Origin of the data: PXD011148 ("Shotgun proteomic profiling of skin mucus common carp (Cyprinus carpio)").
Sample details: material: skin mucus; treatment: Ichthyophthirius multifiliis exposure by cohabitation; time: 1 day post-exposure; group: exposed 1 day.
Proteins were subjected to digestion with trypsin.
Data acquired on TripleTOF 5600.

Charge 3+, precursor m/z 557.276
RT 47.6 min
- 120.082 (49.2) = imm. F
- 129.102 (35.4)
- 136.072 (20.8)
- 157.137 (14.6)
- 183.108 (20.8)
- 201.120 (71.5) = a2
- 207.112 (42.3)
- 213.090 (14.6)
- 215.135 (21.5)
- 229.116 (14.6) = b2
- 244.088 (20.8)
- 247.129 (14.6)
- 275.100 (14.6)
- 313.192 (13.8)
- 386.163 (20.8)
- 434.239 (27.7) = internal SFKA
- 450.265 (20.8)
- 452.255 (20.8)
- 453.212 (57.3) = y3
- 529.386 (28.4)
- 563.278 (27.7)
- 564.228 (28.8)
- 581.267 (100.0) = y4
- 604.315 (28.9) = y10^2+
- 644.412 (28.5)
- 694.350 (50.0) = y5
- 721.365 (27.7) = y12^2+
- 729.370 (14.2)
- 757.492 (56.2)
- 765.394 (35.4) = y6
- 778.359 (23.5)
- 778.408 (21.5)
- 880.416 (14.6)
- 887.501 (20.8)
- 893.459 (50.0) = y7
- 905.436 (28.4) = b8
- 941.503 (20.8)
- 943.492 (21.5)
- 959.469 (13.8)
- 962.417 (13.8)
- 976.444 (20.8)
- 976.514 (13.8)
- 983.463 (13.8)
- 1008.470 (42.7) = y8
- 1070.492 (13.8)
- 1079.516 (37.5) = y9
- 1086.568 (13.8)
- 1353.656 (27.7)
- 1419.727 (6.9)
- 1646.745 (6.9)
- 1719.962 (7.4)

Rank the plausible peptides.
1. DLSFKADQALQYDR: 99%